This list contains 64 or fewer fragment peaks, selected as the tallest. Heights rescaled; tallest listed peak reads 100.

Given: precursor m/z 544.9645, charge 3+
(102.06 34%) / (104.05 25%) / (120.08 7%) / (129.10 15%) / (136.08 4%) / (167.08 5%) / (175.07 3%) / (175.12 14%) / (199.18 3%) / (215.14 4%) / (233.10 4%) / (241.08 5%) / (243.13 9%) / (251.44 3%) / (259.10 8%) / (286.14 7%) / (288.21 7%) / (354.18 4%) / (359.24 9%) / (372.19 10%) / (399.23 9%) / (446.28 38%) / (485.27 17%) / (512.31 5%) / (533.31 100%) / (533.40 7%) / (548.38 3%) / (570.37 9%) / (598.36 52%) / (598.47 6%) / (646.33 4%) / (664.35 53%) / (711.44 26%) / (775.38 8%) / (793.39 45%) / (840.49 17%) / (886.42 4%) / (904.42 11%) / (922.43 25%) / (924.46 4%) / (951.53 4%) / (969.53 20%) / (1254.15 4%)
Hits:
1. AKGDLLLEEMSSALR | 98%
PTMs: none
Elemental formula: C69H121N19O24S
Monoisotopic mass: 1631.8553 Da
Error: +10.0 ppm
Intensity explained: 90%
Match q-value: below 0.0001
From protein: endopeptidase La (C3Y92_19745, A0A4P6HT51)
Location: 208-222
Measured neutral mass: 1631.872 Da
Residues whose order the peaks leave open: A1-D4
Peak identities: 102.06 imm(E), 104.05 imm(M), 120.08 b3-18(2+), 175.07 int. SS, 175.12 y1, 215.14 int. LE-28, 241.08 int. EE-18, 243.13 int. LE, 259.10 int. EE, 286.14 int. GDL, 288.21 y2, 354.18 b4-18, 359.24 y3, 372.19 b4, 399.23 int. GDLL, 446.28 y4, 485.27 b5, 533.31 y5, 570.37 a6, 598.36 b6, 646.33 y6-18, 664.35 y6, 711.44 b7, 775.38 y7-18, 793.39 y7, 840.49 b8, 904.42 y8-18, 922.43 y8, 951.53 b9-18, 969.53 b9

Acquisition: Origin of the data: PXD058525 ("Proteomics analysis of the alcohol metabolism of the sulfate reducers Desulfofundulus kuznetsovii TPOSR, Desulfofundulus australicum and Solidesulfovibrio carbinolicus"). The digesting enzyme was trypsin. Note that the data were acquired on Orbitrap Exploris 480 with HCD fragmentation.